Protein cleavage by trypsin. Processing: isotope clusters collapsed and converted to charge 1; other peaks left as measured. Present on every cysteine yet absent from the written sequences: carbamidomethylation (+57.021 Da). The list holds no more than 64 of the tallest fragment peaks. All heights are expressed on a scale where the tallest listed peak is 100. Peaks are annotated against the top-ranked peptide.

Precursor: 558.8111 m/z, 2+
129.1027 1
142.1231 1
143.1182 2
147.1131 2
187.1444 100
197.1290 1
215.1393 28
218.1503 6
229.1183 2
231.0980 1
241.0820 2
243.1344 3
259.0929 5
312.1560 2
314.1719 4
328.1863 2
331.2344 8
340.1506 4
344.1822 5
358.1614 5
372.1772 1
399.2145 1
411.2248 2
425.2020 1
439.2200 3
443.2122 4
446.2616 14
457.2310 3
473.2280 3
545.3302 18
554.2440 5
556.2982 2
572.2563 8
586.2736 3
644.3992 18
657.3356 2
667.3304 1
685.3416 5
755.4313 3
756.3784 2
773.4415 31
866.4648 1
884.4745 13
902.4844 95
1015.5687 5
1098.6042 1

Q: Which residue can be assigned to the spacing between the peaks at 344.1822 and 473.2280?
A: Measured gap 129.0458 versus residue mass 129.0426: a match to glutamate (E).

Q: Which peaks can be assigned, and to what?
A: 147.1131 y1, 218.1503 y2, 331.2344 y3, 446.2616 y4, 545.3302 y5, 644.3992 y6, 773.4415 y7, 902.4844 y8, 1015.5687 y9, 215.1393 b2, 344.1822 b3, 473.2280 b4, 129.1027 y1-H2O, 755.4313 y7-H2O, 884.4745 y8-H2O, 197.1290 b2-H2O, 187.1444 a2, 229.1183 int. EV, 231.0980 int. EE-CO, 241.0820 int. EE-H2O, 243.1344 int. LE, 259.0929 int. EE, 314.1719 int. VVD, 328.1863 int. EVV, 340.1506 int. EEV-H2O, 358.1614 int. EEV, 372.1772 int. LEE, 443.2122 int. EVVD, 457.2310 int. EEVV

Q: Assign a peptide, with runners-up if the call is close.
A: {"TLEEVVDIAK": "98%"}

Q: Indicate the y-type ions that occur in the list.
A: y1, y2, y3, y4, y5, y6, y7, y8 and y9.

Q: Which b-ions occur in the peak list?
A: b2, b3 and b4.

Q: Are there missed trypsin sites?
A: None.